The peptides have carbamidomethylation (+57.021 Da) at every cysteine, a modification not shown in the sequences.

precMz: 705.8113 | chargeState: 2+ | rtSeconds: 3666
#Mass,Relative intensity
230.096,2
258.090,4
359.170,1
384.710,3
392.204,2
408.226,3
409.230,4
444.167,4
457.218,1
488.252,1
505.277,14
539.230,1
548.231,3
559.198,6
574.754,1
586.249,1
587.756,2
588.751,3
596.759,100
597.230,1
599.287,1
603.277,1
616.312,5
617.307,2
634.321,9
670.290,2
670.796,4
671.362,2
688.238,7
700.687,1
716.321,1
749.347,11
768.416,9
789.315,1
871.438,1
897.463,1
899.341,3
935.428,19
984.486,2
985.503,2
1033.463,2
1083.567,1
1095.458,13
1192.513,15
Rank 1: AFPCWDEPNFK
Match confidence: almost certain
PTMs: only the fixed ones
Molecular formula: C66H87N15O18S
Monoisotopic mass: 1409.6074 Da
Precursor error: +0.4 ppm
Explained intensity: 81%
Cleavages seen: 8 of 10
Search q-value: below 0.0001
Measured neutral mass: 1409.608 Da
Peak assignments:
230.096	int(PC-CO)
258.090	int(PC)
359.170	int(PNF)
408.226	y3
444.167	int(PCW)
488.252	y4-NH3
505.277	y4
539.230	y8-H2O^2
548.231	y8^2
559.198	int(PCWD)
587.756	y9-H2O^2
596.759	y9^2
616.312	y5-H2O
634.321	y5
670.290	y10^2
688.238	int(PCWDE)
749.347	y6
935.428	y7
1095.458	y8
1192.513	y9

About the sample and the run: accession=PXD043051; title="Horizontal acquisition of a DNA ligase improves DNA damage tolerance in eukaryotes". This sample is of Adineta vaga origin. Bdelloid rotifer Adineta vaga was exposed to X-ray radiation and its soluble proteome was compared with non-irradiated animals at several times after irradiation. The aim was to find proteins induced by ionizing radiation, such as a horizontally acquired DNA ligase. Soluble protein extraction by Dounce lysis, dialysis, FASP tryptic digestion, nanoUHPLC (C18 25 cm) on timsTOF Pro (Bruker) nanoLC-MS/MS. Enzyme used for proteolysis: trypsin. Instrument = timsTOF Pro.